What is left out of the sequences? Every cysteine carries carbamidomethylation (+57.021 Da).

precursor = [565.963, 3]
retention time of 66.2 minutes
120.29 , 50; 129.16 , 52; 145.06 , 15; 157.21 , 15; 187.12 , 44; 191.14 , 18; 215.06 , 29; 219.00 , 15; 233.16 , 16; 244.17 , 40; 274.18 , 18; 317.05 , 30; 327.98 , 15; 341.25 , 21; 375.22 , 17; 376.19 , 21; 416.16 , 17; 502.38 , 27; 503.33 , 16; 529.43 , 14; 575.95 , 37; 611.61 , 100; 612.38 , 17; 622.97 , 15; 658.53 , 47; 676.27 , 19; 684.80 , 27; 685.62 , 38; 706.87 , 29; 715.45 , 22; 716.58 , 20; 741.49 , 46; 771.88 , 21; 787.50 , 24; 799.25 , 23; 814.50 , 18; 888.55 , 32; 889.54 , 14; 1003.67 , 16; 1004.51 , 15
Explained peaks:
502.38	y_4
658.53	y_6
787.50	y_7
888.55	y_8
1003.67	y_9
575.95	y_10++
611.61	y_11++
684.80	y_12++
741.49	y_13++
799.25	y_14++
215.06	b_2
157.21	y_1-H2O
187.12	a_2
120.29	imm. F
889.54	y_8 iso1
Leading candidate: VDLFAFDTEGVAQKR
Confidence in the match: 99%
Lower-ranked matches: nothing close
Modified residues: none
Formula: C76H118N20O24
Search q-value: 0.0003
Measured neutral mass: 1694.867 Da

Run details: The origin of the sample is Methylorubrum extorquens PA1. Recorded for this sample: strain: PA1; material: bacterial cells. The enzyme used for digestion was trypsin. The mass spectrometer used was Orbitrap Fusion, with HCD as the fragmentation method. Low-resolution MS/MS; allow 0.5 m/z on fragment masses.